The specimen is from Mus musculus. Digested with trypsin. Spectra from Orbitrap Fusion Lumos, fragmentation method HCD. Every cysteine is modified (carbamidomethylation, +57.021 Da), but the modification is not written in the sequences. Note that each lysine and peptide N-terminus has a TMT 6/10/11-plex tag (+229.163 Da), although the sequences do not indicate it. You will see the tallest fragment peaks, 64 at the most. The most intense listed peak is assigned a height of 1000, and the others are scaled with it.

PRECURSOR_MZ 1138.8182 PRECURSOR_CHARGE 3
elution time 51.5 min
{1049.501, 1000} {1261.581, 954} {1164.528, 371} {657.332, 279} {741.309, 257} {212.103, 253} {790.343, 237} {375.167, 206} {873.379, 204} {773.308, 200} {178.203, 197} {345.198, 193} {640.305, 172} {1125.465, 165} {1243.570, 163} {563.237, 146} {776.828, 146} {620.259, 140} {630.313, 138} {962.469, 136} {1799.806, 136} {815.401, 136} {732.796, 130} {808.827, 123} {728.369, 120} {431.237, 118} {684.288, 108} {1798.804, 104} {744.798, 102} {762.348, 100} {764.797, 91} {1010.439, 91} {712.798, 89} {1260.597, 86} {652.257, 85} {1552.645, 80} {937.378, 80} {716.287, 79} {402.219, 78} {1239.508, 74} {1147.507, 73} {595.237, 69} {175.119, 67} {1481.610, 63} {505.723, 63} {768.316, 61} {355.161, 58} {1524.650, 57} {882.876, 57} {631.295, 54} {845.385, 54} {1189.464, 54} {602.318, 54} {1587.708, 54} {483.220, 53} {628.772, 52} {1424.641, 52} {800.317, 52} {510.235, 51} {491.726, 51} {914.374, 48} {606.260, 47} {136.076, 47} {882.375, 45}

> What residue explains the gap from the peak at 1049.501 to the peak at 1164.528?
A difference of 115.027 is observed; it matches asparagine (N) with deamidation, residue mass 115.027.

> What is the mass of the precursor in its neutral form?
(m/z − 1.00728) × 3 = 3413.433 Da.

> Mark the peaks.
- 175.119: y1
- 431.237: y3
- 657.332: y5
- 728.369: y6
- 815.401: y7
- 962.469: y8
- 1049.501: y9
- 1164.528: y10
- 1261.581: y11
- 631.295: y11(2+)
- 1424.641: y12
- 1587.708: y13
- 1798.804: y15
- 345.198: b1
- 402.219: b2
- 630.313: b4
- 790.343: b5
- 937.378: b6
- 1189.464: b8
- 595.237: b8(2+)
- 652.257: b9(2+)
- 716.287: b10(2+)
- 744.798: b11(2+)
- 773.308: b12(2+)
- 808.827: b13(2+)
- 914.374: b15(2+)
- 640.305: y5-NH3
- 1147.507: y10-NH3
- 1243.570: y11-H2O
- 873.379: b6-CH4SO
- 1010.439: b7-CH4SO
- 1125.465: b8-CH4SO
- 1239.508: b9-CH4SO
- 1481.610: b12-CH4SO
- 764.797: b12-NH3(2+)
- 1552.645: b13-CH4SO
- 800.317: b13-NH3(2+)
- 602.318: a4
- 762.348: a5
- 212.103: internal PN
- 355.161: internal PEQ
- 375.167: internal PNY
- 483.220: internal PEQQ
- 136.076: imm. Y
- 1799.806: y15 M+1

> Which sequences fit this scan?
DGPMCM[Oxidation]HDNQGGAPNYYPN[Deamidated]SFSAPEQQR (confident)

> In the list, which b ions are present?
b1, b2, b4, b5, b6, b8, b9, b10, b11, b12, b13 and b15.

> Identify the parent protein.
Catalase (Cat, P24270), residues 389 to 416.

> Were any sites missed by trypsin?
No missed cleavages.